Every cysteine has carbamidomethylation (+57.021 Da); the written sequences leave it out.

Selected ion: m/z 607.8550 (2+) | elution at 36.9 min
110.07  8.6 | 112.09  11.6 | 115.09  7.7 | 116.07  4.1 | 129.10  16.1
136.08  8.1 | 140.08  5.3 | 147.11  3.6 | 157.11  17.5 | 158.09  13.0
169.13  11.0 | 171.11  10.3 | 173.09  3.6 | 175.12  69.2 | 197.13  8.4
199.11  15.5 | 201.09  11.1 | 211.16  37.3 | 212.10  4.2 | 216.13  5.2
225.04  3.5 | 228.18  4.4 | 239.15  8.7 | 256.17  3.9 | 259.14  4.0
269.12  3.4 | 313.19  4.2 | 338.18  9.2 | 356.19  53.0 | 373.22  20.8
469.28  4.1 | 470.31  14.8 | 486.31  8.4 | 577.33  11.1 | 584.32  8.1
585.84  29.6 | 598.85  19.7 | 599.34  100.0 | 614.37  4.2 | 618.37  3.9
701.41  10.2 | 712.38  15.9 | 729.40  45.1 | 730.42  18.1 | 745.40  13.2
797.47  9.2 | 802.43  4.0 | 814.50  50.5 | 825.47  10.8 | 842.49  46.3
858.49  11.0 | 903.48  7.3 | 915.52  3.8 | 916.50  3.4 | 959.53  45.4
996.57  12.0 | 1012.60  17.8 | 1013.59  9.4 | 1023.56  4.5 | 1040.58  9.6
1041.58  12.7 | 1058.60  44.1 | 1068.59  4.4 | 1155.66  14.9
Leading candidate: RVTLMQLPTR
Conf.: 0.99
Monoisotopic mass: 1213.6965 Da; Error: -0.9 ppm; Cleavages seen: 8 of 9; Source protein: Eukaryotic translation initiation factor 3 subunit B (EIF3B, P55884); Protein positions: 492-501; Species: Homo sapiens
Ion assignments: 112.09 [R-NH3 immonium]; 157.11 [y1-H2O]; 158.09 [y1-NH3]; 171.11 [int PT-CO]; 175.12 [y1]; 199.11 [int PT]; 228.18 [a2]; 239.15 [b2-NH3]; 256.17 [b2]; 259.14 [y2-NH3]; 356.19 [y3-NH3]; 373.22 [y3]; 469.28 [y4-NH3]; 470.31 [b4]; 486.31 [y4]; 584.32 [b5-NH3]; 598.85 [prec-H2O^2+]; 599.34 [prec-NH3^2+]; 614.37 [y5]; 701.41 [a6]; 712.38 [b6-NH3]; 729.40 [b6]; 745.40 [y6]; 814.50 [a7]; 825.47 [b7-NH3]; 842.49 [b7]; 858.49 [y7]; 959.53 [y8]; 1012.60 [a9]; 1023.56 [b9-NH3]; 1040.58 [b9]; 1041.58 [y9-NH3]; 1058.60 [y9]

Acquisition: The sample was sourced from Homo sapiens. MS/MS fragmentation: HCD.